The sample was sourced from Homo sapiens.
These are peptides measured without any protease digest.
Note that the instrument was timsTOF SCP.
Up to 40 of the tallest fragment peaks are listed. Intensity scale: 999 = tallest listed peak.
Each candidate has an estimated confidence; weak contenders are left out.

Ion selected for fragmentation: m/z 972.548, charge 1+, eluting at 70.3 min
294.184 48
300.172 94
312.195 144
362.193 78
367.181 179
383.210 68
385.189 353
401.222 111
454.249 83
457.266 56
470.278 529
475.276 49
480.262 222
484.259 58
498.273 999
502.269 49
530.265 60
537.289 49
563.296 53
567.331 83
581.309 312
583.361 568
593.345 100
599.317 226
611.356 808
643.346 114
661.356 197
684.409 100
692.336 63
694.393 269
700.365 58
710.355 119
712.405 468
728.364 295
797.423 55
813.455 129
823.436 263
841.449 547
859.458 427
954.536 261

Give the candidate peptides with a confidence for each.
{"IPTWLTEL": "near certain, 99%"}

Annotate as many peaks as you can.
  300.17 internal WL
  312.20 b3
  362.19 y3
  367.18 internal PTW-18
  383.21 internal TWL-18
  385.19 internal PTW
  401.22 internal TWL
  457.27 y4-18
  470.28 a4
  475.28 y4
  480.26 b4-18
  498.27 b4
  502.27 internal TWLT
  530.27 internal WLTE
  583.36 a5
  593.35 b5-18
  599.32 internal PTWLT
  611.36 b5
  643.35 y5-18
  661.36 y5
  684.41 a6
  694.39 b6-18
  712.41 b6
  728.36 internal PTWLTE
  813.46 a7
  823.44 b7-18
  841.45 b7
  859.46 y7
  954.54 precursor-18

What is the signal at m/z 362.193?
The peak at m/z 362.193 comes from y3, that is, the last 3 residues (TEL), charge 1+.

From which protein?
E3 ubiquitin-protein ligase TRIP12 (TRIP12, Q14669), residues 1527 to 1534.